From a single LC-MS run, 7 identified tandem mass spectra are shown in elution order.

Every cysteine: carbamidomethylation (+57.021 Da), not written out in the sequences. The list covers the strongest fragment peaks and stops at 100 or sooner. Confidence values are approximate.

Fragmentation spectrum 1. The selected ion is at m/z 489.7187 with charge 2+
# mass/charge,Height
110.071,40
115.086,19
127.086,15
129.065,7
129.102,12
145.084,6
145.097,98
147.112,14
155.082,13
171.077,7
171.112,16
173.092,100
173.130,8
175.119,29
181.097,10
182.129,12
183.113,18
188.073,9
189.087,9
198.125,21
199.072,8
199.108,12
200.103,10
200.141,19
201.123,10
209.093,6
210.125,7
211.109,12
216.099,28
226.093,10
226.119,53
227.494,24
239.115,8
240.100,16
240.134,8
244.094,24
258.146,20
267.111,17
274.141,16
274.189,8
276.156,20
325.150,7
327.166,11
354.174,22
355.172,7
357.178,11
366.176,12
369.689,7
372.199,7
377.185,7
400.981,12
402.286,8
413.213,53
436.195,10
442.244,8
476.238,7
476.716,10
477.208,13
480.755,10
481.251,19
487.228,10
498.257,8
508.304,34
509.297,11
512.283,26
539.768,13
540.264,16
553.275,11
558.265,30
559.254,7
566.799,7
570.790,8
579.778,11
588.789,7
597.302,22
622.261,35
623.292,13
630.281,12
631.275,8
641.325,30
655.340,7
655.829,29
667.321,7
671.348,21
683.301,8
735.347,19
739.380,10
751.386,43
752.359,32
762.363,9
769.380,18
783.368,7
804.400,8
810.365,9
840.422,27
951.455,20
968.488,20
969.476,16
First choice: NEIADM(ox)NR
Match probability: 90%
Precursor mass error: -0.8 ppm | Observed mass: 977.423 Da | Order not fixed by the main ion series: N1-E2, A4-D5, M6-N7
Assigned peaks:
175.119	y1+
216.099	a2+
244.094	b2+
267.111	y4-H2O++
357.178	b3+
372.199	y3-CH4SO+
436.195	y3+
487.228	y4-CH4SO+
558.265	y5-CH4SO+
622.261	y5+
671.348	y6-CH4SO+
735.347	y6+
Another precursor seems to contribute: TATPQQAQEVHEK (3+), giving y1+ 147.112, b2+ 173.092, b3+ 274.141, y2+ 276.156, y3+ 413.213, y4+ 512.283, y5+ 641.325, y6+ 769.380, y7+ 840.422

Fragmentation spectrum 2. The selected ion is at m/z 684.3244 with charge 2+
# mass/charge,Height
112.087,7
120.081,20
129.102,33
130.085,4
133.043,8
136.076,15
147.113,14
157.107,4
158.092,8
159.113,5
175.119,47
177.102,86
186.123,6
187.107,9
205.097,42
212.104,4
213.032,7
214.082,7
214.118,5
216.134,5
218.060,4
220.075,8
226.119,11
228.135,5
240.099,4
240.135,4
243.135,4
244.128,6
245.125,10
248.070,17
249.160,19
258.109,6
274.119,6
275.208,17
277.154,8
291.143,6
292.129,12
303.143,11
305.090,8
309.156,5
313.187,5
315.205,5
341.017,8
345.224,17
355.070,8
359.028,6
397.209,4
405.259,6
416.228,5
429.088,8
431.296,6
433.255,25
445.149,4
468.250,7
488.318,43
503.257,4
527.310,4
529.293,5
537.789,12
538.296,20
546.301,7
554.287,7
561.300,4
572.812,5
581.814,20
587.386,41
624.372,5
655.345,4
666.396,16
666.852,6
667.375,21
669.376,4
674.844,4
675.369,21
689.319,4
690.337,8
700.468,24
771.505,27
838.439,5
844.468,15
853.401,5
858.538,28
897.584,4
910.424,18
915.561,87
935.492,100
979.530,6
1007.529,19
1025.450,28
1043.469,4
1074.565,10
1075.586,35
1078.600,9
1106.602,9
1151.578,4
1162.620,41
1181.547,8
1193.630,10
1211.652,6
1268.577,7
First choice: VSGVDGYETEGVR
Match probability: 90%
Precursor mass error: -1.6 ppm | Observed mass: 1366.634 Da | Order not fixed by the main ion series: T9-V12
Assigned peaks:
112.087	immonium R-NH3
136.076	immonium Y
157.107	y1-H2O+
158.092	y1-NH3+
159.113	a2+
175.119	y1+
187.107	b2+
216.134	a3+
226.119	b3-H2O+
244.128	b3+
561.300	y5+
690.337	y6+
853.401	y7+
910.424	y8+
1025.450	y9+
1181.547	y11+
1268.577	y12+
Another precursor seems to contribute: GFSCGSAIVGGVKK (2+), giving y1+ 147.113, b2+ 205.097, y2+ 275.208, b3+ 292.129, y4+ 431.296, y5+ 488.318, y6+ 587.386, y7+ 700.468, y8+ 771.505, y9+ 858.538, y10+ 915.561, y11+ 1075.586, y12+ 1162.620

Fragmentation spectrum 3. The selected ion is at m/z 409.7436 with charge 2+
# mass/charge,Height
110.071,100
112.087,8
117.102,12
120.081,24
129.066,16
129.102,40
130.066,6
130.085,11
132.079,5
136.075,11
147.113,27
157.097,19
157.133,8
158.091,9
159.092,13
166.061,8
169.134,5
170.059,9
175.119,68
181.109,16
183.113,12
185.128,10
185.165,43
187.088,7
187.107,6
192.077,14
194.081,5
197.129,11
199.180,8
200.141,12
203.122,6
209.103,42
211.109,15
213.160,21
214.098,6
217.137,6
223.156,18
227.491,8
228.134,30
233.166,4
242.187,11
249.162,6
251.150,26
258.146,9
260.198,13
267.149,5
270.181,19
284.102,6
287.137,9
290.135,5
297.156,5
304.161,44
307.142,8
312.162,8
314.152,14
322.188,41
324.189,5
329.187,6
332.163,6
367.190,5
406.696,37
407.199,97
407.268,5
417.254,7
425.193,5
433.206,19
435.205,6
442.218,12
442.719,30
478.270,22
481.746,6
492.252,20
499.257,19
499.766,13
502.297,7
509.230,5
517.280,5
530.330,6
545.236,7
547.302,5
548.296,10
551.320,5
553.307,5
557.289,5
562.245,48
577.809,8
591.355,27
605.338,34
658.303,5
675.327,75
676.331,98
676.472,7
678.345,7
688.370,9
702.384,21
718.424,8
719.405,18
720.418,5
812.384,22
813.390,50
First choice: VQISMIK
Match probability: 90%
Precursor mass error: -0.6 ppm | Observed mass: 817.473 Da | Order not fixed by the main ion series: S4-M5
Assigned peaks:
129.102	y1-H2O+
130.085	y1-NH3+
147.113	y1+
200.141	a2+
211.109	b2-NH3+
228.134	b2+
242.187	y2-H2O+
260.198	y2+
324.189	b3-NH3+
478.270	y4+
591.355	y5+
702.384	y6-NH3+
719.405	y6+

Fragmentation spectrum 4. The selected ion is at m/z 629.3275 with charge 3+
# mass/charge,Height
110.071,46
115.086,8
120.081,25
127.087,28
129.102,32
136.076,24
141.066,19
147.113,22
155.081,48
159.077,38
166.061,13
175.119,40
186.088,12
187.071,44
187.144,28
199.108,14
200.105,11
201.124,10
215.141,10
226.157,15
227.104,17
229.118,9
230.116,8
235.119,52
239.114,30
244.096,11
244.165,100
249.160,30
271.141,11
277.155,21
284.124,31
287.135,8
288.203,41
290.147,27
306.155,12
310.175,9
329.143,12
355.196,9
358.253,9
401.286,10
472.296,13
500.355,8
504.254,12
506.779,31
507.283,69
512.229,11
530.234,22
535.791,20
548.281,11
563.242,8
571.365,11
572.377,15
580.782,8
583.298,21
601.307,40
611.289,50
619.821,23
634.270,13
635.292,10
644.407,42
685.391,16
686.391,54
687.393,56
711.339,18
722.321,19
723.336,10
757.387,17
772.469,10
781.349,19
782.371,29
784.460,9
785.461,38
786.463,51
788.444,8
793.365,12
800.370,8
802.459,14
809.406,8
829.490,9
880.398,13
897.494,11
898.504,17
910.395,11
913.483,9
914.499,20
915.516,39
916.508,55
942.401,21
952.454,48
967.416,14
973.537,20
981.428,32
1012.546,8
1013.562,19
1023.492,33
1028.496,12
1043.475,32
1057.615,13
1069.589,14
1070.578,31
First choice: GGATQQQELGSGQGSVLLR
Match probability: 90%
Precursor mass error: -2.5 ppm | Observed mass: 1884.961 Da | Order not fixed by the main ion series: G1-A3, Q5-L9, G10-S11, G14-S15
Assigned peaks:
175.119	y1+
186.088	b3+
287.135	b4+
288.203	y2+
401.286	y3+
500.355	y4+
644.407	y6+
772.469	y7+
829.490	y8+
898.504	y9-H2O+
952.454	b10-H2O+
973.537	y10+
1069.589	y11-NH3+

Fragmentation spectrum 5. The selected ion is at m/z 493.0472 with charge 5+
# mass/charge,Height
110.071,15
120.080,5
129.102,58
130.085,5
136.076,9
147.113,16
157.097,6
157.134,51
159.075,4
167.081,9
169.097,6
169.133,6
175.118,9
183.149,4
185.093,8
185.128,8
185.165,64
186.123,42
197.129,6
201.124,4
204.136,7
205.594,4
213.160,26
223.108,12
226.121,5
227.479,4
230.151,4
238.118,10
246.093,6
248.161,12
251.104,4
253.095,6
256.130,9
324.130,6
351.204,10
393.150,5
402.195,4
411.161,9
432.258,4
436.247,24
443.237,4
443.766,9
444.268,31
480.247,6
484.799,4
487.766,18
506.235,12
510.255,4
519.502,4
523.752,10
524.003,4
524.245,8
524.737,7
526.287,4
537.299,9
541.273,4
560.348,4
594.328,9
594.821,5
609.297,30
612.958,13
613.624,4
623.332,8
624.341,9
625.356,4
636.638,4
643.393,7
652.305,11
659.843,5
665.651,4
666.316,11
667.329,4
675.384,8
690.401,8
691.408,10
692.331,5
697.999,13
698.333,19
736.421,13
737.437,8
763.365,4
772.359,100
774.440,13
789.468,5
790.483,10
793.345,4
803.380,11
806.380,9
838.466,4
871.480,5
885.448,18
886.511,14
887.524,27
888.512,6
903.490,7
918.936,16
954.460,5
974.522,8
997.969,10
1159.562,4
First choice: AIGKPSAPQSHEVDLQHWEFGK
Match probability: 90%
Precursor mass error: -7.7 ppm | Observed mass: 2460.200 Da | Order not fixed by the main ion series: A1-I2, G3-K4, P8-Q9, S10-V13, D14-Q16
Assigned peaks:
110.071	immonium H
120.080	immonium F
129.102	y1-H2O+
130.085	y1-NH3+
147.113	y1+
157.134	a2+
185.128	b2+
186.123	y2-H2O+
204.136	y2+
238.118	int. PSA-H2O
256.130	int. PSA
351.204	y3+
402.195	y6++
480.247	y4+
537.299	b6-NH3+
612.958	y15+++
625.356	b7+
636.638	y16+++
665.651	y17+++
666.316	y5+
697.999	y18+++
698.333	y18+++ isotope
803.380	y6+
806.380	y13++
918.936	y15++
954.460	y16++
997.969	y17++
1159.562	y9+

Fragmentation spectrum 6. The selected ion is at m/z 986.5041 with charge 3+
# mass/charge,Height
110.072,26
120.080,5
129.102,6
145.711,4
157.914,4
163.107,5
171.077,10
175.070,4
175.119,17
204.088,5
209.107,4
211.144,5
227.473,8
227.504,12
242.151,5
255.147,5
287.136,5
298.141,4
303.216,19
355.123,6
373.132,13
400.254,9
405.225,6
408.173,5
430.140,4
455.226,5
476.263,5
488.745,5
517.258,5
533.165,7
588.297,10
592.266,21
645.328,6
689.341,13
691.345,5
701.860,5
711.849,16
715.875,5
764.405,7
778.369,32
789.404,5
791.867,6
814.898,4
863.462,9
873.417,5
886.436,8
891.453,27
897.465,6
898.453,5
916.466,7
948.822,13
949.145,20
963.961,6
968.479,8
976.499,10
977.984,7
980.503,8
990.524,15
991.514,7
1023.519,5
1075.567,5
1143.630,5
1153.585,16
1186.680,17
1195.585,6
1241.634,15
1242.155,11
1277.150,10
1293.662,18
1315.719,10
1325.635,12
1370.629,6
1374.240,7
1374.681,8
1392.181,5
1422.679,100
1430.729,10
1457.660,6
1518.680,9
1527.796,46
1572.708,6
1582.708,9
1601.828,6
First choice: LPGHAGSINEVAFHPDEPIILSASSDKR
Match probability: 90%
Precursor mass error: -4.7 ppm | Observed mass: 2956.490 Da | Order not fixed by the main ion series: G3-H4, G6-E10, A12-F13, P18-I20, L21-D26
Assigned peaks:
110.072	immonium H
120.080	immonium F
175.119	y1+
211.144	b2+
303.216	y2+
405.225	b4+
476.263	b5+
488.745	b10++
645.328	y6-H2O+
715.875	b14++
764.405	y14++
863.462	y8+
886.436	b17++
897.465	y16-H2O++
916.466	y26+++
948.822	y27+++
976.499	b10+
980.503	parent-H2O+++
991.514	y18++
1075.567	b11+
1186.680	y11+
1241.634	y23++
1277.150	y24++
1293.662	b13+
1315.719	y12+
1392.181	b27++
1430.729	b14+
1527.796	b15+
Another precursor seems to contribute: DSSTCPGDYVLSVSENSR (2+), giving y5+ 592.266, y7+ 778.369, y8+ 891.453, y9+ 990.524, y10+ 1153.585, y12+ 1325.635, y13+ 1422.679

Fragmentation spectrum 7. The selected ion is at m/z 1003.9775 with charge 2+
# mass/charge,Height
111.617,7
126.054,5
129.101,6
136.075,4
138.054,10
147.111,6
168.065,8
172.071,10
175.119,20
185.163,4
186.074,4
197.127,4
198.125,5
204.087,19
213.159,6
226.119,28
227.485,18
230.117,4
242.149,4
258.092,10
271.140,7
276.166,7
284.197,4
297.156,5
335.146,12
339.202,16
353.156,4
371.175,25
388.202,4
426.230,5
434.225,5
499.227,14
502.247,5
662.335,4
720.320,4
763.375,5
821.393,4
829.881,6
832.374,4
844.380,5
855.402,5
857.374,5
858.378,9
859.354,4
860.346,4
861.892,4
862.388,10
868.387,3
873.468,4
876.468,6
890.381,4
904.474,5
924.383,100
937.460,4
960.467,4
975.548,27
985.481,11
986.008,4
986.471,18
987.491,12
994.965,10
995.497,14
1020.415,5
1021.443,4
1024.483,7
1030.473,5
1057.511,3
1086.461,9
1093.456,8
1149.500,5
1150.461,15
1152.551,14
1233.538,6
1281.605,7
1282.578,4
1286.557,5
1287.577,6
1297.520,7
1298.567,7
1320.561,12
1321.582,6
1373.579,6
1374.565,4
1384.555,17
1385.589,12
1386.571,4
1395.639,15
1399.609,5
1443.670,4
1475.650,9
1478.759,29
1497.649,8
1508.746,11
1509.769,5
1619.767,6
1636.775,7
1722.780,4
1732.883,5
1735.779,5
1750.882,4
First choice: CPIQLNEGASFQDLDTAK
Match probability: 99%
Precursor mass error: -0.5 ppm | Observed mass: 2005.940 Da | Order not fixed by the main ion series: C1-P2, G8-A9, F11-Q12, D13-L14, D15-A17
Assigned peaks:
129.101	y1-H2O+
147.111	y1+
258.092	b2+
371.175	b3+
434.225	y4+
499.227	b4+
662.335	y6+
855.402	b7+
937.460	y8+
994.965	parent-H2O++
1024.483	y9+
1152.551	y11+
1281.605	y12+
1395.639	y13+
1508.746	y14+
1619.767	y15-NH3+
1636.775	y15+

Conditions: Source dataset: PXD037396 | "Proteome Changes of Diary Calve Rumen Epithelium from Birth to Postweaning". Source species: Bos taurus. The study follows how the rumen epithelium of dairy calves changes in protein make-up from birth to after weaning. Male Holstein calves were sampled at day 0, 30, 60 and 90 of age, five per age. Their rumen epithelium was profiled by label-free shotgun proteomics. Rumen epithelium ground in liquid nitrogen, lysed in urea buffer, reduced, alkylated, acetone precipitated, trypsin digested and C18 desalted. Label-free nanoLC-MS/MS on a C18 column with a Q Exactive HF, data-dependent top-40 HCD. Recorded for this sample: strain: Holstein; material: rumen epithelium. Protease: trypsin. Measured on Q Exactive HF (HCD).